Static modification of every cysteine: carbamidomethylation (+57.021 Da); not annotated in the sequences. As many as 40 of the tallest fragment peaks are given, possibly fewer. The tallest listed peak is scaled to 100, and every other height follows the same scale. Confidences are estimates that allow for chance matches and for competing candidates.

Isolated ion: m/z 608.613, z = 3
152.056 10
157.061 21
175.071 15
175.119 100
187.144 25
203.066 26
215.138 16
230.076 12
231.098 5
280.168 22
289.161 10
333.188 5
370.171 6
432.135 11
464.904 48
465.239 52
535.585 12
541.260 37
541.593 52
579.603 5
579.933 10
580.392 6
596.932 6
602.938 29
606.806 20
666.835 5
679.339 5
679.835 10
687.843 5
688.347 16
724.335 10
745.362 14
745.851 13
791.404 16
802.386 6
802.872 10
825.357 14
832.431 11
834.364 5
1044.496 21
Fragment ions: {"175.07": "a2", "175.12": "y1", "203.07": "b2", "230.08": "DN internal", "280.17": "y4(2+)", "432.14": "b4", "541.26": "y13(3+)", "541.59": "y13(3+) iso1", "579.60": "y14(3+)", "579.93": "y14(3+) iso1", "602.94": "p-NH3(3+)", "606.81": "y10-NH3(2+)", "687.84": "y11-H2O(2+)", "745.36": "y12-H2O(2+)", "745.85": "y12-NH3(2+)", "802.39": "y13-H2O(2+)", "802.87": "y13-NH3(2+)", "825.36": "b14(2+)"}
Putative peptide: SDNDYAQAERDRIDR
Estimated confidence: 90%
Modifications: none
Protein: Co-chaperone DjlA N-terminal domain-containing protein (SPO1309, Q5LTV3)
Position in protein: 36-50
Neutral mass: 1822.817 Da

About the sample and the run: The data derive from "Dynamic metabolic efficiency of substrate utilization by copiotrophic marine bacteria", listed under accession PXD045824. Species in the dataset: Alteromonas macleodii and Ruegeria pomeroyi DSS-3. Experimental condition: strain: DSS-3; material: cells; medium: acetate. The peptides come from proteins digested with trypsin. Run on Orbitrap Fusion.